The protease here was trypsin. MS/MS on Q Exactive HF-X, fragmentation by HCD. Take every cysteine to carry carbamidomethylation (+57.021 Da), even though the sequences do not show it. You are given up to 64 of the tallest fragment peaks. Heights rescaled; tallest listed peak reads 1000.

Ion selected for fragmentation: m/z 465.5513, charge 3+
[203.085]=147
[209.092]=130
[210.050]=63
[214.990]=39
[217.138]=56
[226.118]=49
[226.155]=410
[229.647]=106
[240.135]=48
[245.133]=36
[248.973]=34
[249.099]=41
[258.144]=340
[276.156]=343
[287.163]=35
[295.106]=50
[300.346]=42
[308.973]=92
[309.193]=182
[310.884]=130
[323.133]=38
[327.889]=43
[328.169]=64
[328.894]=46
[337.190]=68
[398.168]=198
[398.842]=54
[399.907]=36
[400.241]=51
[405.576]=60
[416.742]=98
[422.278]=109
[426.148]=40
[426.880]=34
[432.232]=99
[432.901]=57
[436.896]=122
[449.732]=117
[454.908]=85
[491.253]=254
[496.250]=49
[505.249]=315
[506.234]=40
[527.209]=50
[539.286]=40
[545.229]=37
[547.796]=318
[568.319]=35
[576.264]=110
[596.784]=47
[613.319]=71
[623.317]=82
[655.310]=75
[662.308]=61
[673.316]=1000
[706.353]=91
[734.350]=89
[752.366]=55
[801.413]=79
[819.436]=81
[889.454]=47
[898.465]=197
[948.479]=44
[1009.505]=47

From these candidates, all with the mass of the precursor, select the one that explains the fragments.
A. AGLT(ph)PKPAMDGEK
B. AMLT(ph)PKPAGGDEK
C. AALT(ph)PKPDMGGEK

It is B, AMLT(ph)PKPAGGDEK.

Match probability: 0.99
Fragment ions: {"276.156": "y2", "576.264": "y6", "673.316": "y7", "801.413": "y8", "898.465": "y9", "449.732": "y9++", "596.784": "y11++", "662.308": "y12++", "203.085": "b2", "258.144": "y2-H2O", "655.310": "y7-H2O", "491.253": "y10-H3PO4++", "547.796": "y11-H3PO4++", "613.319": "y12-H3PO4++", "217.138": "int ML-CO", "226.118": "int PAG", "226.155": "int PK", "245.133": "int ML", "295.106": "int LT(ph)", "398.168": "int PAGGD", "426.148": "int MLT(ph)", "527.209": "int PAGGDE"}